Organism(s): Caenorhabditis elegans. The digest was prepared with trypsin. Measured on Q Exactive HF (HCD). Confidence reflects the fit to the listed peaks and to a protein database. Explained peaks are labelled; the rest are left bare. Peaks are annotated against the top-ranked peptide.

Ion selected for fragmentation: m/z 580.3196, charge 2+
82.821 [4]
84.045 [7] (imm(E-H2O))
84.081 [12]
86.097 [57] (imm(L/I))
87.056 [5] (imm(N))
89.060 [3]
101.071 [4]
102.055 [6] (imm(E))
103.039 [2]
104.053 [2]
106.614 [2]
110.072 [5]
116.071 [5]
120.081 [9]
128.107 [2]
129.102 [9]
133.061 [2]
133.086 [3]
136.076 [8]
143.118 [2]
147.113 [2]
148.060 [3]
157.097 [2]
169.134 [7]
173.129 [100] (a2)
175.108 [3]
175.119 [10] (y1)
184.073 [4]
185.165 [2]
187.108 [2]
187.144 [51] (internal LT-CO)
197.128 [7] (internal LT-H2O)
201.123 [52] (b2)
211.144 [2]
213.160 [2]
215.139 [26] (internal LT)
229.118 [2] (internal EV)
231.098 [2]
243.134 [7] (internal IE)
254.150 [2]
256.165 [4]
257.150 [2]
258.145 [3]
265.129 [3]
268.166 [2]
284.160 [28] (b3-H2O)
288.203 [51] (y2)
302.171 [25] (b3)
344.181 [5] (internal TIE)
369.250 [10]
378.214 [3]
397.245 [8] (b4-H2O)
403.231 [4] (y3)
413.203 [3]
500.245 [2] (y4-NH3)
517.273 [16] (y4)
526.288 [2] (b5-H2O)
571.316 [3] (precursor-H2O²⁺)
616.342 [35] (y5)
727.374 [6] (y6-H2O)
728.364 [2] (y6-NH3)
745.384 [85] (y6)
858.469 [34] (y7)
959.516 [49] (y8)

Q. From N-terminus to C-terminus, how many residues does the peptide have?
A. 10 amino acid residues.

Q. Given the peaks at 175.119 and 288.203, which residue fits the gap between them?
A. With a residue mass of 113.084, leucine or isoleucine (L/I) matches the gap of 113.084.

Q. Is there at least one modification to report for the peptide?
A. The answer is no.

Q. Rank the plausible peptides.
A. SLTIEVNDLR
Assignment confidence: 99%